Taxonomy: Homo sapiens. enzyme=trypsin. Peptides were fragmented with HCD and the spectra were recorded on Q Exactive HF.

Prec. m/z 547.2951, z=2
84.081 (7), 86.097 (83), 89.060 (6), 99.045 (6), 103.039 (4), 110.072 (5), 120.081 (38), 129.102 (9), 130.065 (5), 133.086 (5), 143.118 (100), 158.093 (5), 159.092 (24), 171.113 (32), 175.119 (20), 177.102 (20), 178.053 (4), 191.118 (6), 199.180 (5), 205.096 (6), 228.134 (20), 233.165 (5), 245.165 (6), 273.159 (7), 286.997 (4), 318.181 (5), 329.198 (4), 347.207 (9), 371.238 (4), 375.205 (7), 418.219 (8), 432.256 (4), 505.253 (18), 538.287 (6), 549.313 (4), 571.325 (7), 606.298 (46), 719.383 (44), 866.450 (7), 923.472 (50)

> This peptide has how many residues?
The peptide has 10 residues.

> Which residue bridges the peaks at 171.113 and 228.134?
A difference of 57.021 is observed; it matches glycine (G), residue mass 57.021.

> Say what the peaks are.
175.12 y1, 418.22 y3, 505.25 y4, 606.30 y5, 719.38 y6, 866.45 y7, 923.47 y8, 171.11 b2, 228.13 b3, 375.21 b4, 158.09 y1-NH3, 571.33 b6-H2O, 143.12 a2, 347.21 a4, 538.29 precursor-H2O(2+), 177.10 int(GF-CO), 205.10 int(GF), 318.18 int(IGF), 86.10 Imm-L/I, 120.08 Imm-F, 159.09 Imm-W

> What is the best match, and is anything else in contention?
#1 GIGFLTSGWR, probability 0.99

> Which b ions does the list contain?
b2, b3 and b4.

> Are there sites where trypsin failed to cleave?
Missed sites: 0.